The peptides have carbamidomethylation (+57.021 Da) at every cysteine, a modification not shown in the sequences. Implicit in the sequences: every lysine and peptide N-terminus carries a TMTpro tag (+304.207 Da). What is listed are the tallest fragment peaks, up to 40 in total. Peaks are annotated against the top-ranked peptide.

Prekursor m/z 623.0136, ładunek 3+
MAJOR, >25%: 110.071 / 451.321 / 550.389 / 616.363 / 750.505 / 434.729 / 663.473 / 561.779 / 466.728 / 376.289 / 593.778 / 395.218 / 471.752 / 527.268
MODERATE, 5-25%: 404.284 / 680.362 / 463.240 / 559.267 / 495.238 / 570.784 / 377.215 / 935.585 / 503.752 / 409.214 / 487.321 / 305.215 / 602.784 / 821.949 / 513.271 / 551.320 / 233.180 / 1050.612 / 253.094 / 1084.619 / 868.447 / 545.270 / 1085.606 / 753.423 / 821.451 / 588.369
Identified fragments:
y1 +K: 451.321
y2 +V: 550.389
y3 +L: 663.473
y4 +S: 750.505
y6 +GQ: 935.585
y7 +D: 1050.612
b1 +V: 404.284
b2 +M[Oxidation]: 551.320
b3 +E: 680.362
b4++ +H: 409.214
b5++ +D: 466.728
b6++ +G: 495.238
b7++ +Q: 559.267
b8++ +S: 602.784
b2-CH4SO: 487.321
b3-CH4SO: 616.363
b4-CH4SO: 753.423
b5-CH4SO: 868.447
b8-H2O++: 593.778
a1: 376.289
internal-HD: 253.094
Imm-H: 110.071
tag ion: 305.215
Top hit: VM[Oxidation]EHDGQSLVK
Confidence: 99%
Mods: oxidation on M2 | Calculated monoisotopic mass: 1866.0166 Da | Matched intensity: 69% | Bond coverage: 10 of 10 | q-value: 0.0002 | Protein: Protein ITPRID2 (ITPRID2, P28290) | Taxon: Homo sapiens | Measured neutral mass: 1866.019 Da

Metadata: Sample: Homo sapiens. Digestion enzyme: trypsin. Fragmentation type: HCD.